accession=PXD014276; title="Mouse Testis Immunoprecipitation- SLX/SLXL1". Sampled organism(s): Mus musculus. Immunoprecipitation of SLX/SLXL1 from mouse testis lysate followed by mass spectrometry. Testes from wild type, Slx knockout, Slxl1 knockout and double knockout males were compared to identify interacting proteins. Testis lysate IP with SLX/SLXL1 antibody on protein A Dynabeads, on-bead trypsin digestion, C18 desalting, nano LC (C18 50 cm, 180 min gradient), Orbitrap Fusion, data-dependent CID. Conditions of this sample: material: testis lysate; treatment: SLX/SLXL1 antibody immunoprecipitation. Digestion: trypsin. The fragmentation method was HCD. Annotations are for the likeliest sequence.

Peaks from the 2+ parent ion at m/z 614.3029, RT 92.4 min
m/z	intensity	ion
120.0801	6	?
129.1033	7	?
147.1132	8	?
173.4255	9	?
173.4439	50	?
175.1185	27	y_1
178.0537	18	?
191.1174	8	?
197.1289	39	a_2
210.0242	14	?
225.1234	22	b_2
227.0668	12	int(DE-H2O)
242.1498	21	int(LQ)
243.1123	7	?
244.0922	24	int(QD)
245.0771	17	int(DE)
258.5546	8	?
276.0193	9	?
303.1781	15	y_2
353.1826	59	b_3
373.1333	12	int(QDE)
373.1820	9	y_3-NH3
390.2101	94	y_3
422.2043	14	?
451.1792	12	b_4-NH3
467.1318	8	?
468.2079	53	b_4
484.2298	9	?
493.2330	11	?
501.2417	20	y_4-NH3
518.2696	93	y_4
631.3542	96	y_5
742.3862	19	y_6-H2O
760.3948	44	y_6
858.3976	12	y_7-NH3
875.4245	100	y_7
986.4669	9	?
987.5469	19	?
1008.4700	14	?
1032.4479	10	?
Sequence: [Gln->pyro-Glu]-QLQDELQSQR
ID confidence: 0.99
Other possibilities: nothing close
Elemental formula: C50H82N16O20 | Bond coverage: 8 of 9 | Protein match: Ankycorbin (Rai14, Q9EP71) | Location: 455-464 | Neutral mass: 1226.591 Da | Order taken from the database: Q1-L2